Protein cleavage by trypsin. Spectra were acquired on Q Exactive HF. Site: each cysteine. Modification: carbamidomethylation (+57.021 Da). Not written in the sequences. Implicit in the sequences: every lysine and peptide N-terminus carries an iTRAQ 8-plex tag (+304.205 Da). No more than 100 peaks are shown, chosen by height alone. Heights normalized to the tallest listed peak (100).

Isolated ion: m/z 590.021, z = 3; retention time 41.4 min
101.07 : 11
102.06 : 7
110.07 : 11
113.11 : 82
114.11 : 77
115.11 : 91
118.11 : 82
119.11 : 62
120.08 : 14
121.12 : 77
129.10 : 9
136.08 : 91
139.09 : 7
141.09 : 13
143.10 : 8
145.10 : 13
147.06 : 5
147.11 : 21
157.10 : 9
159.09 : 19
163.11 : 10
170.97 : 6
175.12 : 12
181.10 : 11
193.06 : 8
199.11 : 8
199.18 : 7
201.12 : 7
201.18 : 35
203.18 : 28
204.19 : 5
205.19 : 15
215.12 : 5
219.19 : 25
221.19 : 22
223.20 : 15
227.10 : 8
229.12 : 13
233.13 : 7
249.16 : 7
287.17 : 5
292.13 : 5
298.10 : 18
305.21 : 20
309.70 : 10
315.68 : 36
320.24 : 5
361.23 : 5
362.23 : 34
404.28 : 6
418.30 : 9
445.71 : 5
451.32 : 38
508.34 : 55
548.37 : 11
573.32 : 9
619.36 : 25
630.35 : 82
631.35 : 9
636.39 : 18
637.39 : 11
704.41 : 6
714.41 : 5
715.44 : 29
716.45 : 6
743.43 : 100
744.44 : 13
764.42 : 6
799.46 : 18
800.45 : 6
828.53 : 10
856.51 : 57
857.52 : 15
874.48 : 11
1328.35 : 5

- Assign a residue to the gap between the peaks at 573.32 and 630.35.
  The match is glycine (G): gap 57.03, residue mass 57.02.

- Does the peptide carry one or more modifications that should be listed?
  No modification to report.

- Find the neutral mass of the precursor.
  1767.041 Da. Working: subtract the proton mass 1.00728 from the m/z, then multiply by 3.

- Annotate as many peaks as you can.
  451.32 y1, 508.34 y2, 636.39 y3, 799.46 y4, 362.23 b1, 573.32 b3, 630.35 b4, 743.43 b5, 856.51 b6, 619.36 y3-NH3, 715.44 a5, 292.13 int. YQ, 136.08 Imm-Y, 305.21 cleaved tag, 113.11 tag reporter, 114.11 tag reporter, 115.11 tag reporter, 118.11 tag reporter, 119.11 tag reporter, 121.12 tag reporter, 631.35 b4 iso1, 637.39 y3 iso1, 744.44 b5 iso1, 857.52 b6 iso1

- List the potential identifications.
  GPNGLLIYQGK (near certain, 99%)